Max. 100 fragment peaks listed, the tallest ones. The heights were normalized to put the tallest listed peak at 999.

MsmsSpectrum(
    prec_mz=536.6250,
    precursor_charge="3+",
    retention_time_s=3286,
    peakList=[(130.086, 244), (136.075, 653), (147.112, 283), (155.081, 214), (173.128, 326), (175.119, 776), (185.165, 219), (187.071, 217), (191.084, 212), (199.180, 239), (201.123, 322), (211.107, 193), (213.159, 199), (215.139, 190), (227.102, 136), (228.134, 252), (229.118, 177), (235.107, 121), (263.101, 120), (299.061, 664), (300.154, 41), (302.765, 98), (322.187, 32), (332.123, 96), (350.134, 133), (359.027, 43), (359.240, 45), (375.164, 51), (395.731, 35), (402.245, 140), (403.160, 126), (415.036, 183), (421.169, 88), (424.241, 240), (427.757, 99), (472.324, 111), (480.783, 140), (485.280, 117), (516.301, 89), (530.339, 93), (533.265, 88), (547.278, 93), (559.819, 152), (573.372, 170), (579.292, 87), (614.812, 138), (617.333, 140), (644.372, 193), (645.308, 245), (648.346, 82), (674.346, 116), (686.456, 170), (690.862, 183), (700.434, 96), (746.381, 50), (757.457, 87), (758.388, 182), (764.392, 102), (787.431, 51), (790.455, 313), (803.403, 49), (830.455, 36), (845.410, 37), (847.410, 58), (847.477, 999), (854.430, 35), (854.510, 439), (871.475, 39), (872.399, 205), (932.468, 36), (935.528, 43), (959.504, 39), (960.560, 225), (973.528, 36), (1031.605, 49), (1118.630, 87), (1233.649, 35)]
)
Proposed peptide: VEFNSALGPYKGGLR
ID confidence: 0.99
Modified residues: none
Calculated monoisotopic mass: 1606.8467 Da
Precursor error: +4.0 ppm
Intensity explained: 39%
Precursor neutral mass: 1606.853 Da
Stretches of unproven order: V1-E2, F3-N4, P9-Y10, G12-L14
Interpreted peaks: y8 at 847.477 | y1 at 175.119 | imm(Y) at 136.075 | a2 at 201.123 | y7 at 790.455 | int(GGL) at 228.134 | y8^2+ at 424.241 | y9 at 960.560 | b2-18 at 211.107 | b2 at 229.118 | y11^2+ at 559.819 | y4 at 402.245 | y9^2+ at 480.783 | y5 at 530.339 | y10^2+ at 516.301 | y11 at 1118.630 | y14-17^2+ at 746.381 | y10 at 1031.605 | y8-17 at 830.455 | y7^2+ at 395.731

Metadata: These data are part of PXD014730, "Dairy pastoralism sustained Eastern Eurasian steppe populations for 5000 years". Ancient dental calculus from individuals at archaeological sites in the Eastern Eurasian steppe was analysed by shotgun proteomics to detect dietary milk proteins. The aim was to date the onset of ruminant and horse dairying across about 5000 years. Sample details: organism: Homo sapiens (ancient); material: dental calculus; extract: demineralized, SP3 protein extraction. Peptides were generated by digestion with trypsin. Instrument: Q Exactive.